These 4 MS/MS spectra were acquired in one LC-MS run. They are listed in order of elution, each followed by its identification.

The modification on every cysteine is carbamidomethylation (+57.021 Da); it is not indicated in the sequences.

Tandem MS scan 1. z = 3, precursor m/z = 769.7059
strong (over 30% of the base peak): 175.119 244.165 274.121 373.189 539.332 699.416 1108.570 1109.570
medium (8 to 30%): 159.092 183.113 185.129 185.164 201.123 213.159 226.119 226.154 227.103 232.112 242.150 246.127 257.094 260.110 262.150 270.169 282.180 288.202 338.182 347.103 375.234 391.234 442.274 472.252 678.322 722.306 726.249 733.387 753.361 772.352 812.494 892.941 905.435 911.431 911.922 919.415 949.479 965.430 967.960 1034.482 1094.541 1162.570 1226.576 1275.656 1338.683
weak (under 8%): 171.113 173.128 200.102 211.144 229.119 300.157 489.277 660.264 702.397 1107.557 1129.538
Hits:
1. LCVIAECGELKEGDDGGIFPK (99%)
Elemental formula: C99H159N25O34S2
Error: +1.6 ppm
Bond coverage: 9 of 20
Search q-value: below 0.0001
Taxon: Homo sapiens
Annotation:
244.165 → y(2)
391.234 → y(3)
733.387 → y(7)
905.435 → y(9)
1034.482 → y(10)
1162.570 → y(11)
1275.656 → y(12)
967.960 → y(18)++
274.121 → b(2)
373.189 → b(3)
226.154 → y(2)-H2O
246.127 → a(2)
300.157 → GEL internal
347.103 → ECG internal

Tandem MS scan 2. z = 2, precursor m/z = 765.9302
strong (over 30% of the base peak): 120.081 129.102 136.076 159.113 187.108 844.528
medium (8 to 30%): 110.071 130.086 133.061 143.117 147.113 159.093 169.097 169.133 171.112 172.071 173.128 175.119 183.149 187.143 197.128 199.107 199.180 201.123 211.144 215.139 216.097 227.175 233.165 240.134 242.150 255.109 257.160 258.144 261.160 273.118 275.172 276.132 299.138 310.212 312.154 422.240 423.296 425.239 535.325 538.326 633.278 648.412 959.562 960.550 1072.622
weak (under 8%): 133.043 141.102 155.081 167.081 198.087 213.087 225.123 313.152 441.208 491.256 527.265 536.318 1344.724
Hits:
1. SVGNTIDPVILFQK (99%)
Elemental formula: C70H115N17O21
Error: +0.3 ppm
Bond coverage: 8 of 13
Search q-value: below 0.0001
Taxon: Homo sapiens
Annotation:
147.113 → y(1)
275.172 → y(2)
422.240 → y(3)
535.325 → y(4)
648.412 → y(5)
844.528 → y(7)
959.562 → y(8)
187.108 → b(2)
129.102 → y(1)-H2O
130.086 → y(1)-NH3
257.160 → y(2)-H2O
258.144 → y(2)-NH3
169.097 → b(2)-H2O
441.208 → b(5)-H2O
159.113 → a(2)
255.109 → GNT-H2O internal
273.118 → GNT internal
310.212 → PVI internal
312.154 → DPV internal
423.296 → PVIL internal
425.239 → IDPV internal
120.081 → imm. F

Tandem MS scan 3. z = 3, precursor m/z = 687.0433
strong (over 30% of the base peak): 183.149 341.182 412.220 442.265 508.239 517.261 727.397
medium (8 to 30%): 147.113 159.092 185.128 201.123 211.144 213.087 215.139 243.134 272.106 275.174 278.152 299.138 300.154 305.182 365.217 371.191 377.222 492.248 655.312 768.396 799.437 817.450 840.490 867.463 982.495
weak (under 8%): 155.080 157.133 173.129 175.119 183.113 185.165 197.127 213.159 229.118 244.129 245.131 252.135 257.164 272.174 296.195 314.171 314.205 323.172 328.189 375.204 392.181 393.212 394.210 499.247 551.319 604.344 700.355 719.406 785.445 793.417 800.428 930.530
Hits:
1. LEQFVSILMASIPLPDKAS (90%)
Elemental formula: C94H155N21O28S
Error: +0.5 ppm
Bond coverage: 8 of 18
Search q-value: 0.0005
Taxon: Homo sapiens
Annotation:
305.182 → y(3)
517.261 → y(5)
727.397 → y(7)
840.490 → y(8)
243.134 → b(2)
371.191 → b(3)
817.450 → b(7)
930.530 → b(8)
499.247 → y(5)-H2O
799.437 → b(7)-H2O
800.428 → b(7)-NH3
215.139 → a(2)
296.195 → SIL-H2O internal
314.205 → SIL internal
341.182 → PDK internal
375.204 → QFV internal
412.220 → PDKA internal
551.319 → PLPDK internal

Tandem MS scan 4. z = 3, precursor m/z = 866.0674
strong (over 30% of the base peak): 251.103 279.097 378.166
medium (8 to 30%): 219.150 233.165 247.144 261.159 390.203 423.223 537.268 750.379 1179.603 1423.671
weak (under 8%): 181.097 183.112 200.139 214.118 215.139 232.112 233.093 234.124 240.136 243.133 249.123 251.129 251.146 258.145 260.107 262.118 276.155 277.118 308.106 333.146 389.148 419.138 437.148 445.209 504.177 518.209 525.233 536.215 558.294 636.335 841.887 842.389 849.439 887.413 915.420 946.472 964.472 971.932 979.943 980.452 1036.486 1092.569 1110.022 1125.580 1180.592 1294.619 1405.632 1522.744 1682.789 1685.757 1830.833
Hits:
1. DYVFIEFCVEDSKDVNVNFEK (99%)
Elemental formula: C117H170N26O39S
Error: -1.4 ppm
Bond coverage: 18 of 20
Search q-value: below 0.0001
Taxon: Homo sapiens
Annotation:
276.155 → y(2)
423.223 → y(3)
537.268 → y(4)
636.335 → y(5)
750.379 → y(6)
849.439 → y(7)
964.472 → y(8)
1092.569 → y(9)
1179.603 → y(10)
1294.619 → y(11)
1423.671 → y(12)
1522.744 → y(13)
841.887 → y(14)++
915.420 → y(15)++
979.943 → y(16)++
1036.486 → y(17)++
1110.022 → y(18)++
279.097 → b(2)
378.166 → b(3)
525.233 → b(4)
258.145 → y(2)-H2O
946.472 → y(8)-H2O
971.932 → b(16)-H2O++
251.103 → a(2)
214.118 → VN internal
215.139 → IE-CO internal
219.150 → VF-CO internal
232.112 → CV-CO internal
233.165 → FI-CO internal
234.124 → NF-CO internal
243.133 → IE internal
247.144 → VF internal
249.123 → EF-CO internal
260.107 → CV internal
261.159 → FI internal
262.118 → NF internal
277.118 → EF internal
308.106 → FC internal
389.148 → CVE internal
390.203 → FIE internal
419.138 → EFC-H2O internal
437.148 → EFC internal
504.177 → CVED internal
536.215 → EFCV internal
842.389 → y(14)++ isotope
980.452 → y(16)++ isotope

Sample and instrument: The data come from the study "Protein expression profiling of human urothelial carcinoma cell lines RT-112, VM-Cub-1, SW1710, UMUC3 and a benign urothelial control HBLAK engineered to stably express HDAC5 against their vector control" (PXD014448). Sample from Homo sapiens. Experimental condition: strain: UM-UC-3; material: cultured cells; genotype: HDAC5 overexpression (lentiviral); health: urothelial carcinoma; medium: DMEM GlutaMAX with 10% fetal calf serum. Proteolysis: trypsin. MS instrument: Q Exactive | fragmentation: HCD.